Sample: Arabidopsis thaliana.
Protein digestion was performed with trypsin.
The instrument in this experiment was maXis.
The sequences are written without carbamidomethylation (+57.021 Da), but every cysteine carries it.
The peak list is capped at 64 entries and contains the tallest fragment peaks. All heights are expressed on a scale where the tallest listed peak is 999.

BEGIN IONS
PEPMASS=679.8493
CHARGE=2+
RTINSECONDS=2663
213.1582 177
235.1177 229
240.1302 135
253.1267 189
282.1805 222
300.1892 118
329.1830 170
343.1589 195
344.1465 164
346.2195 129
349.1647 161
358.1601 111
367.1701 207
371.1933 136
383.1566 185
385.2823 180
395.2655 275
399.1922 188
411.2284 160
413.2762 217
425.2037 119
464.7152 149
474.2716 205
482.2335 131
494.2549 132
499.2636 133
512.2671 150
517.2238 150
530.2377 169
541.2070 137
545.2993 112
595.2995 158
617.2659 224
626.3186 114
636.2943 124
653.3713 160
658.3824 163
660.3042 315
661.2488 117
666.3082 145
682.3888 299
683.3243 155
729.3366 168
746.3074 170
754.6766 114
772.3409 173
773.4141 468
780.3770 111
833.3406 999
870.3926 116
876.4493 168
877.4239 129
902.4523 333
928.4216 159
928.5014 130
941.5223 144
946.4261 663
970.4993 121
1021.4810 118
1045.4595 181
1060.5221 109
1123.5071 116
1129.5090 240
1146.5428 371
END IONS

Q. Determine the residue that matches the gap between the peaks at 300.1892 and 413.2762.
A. The spacing of 113.0870 matches leucine or isoleucine (L/I), whose residue mass is 113.0841.

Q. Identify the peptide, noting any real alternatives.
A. IVSLLSESYNPH - near certain, 99%

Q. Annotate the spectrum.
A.
- 213.1582: b2
- 235.1177: y2-18
- 253.1267: y2
- 282.1805: b3-18
- 300.1892: b3
- 367.1701: y3
- 385.2823: a4
- 395.2655: b4-18
- 413.2762: b4
- 464.7152: y8-18^2
- 530.2377: y4
- 617.2659: y5
- 746.3074: y6
- 833.3406: y7
- 928.4216: y8-18
- 946.4261: y8
- 1129.5090: y10-17
- 1146.5428: y10

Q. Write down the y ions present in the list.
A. y2, y3, y4, y5, y6, y7, y8 and y10.

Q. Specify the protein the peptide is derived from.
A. 26S proteasome non-ATPase regulatory subunit 1 homolog A (RPN2A, O48844), residues 646 to 657 (other genes whose proteins hold it: 5).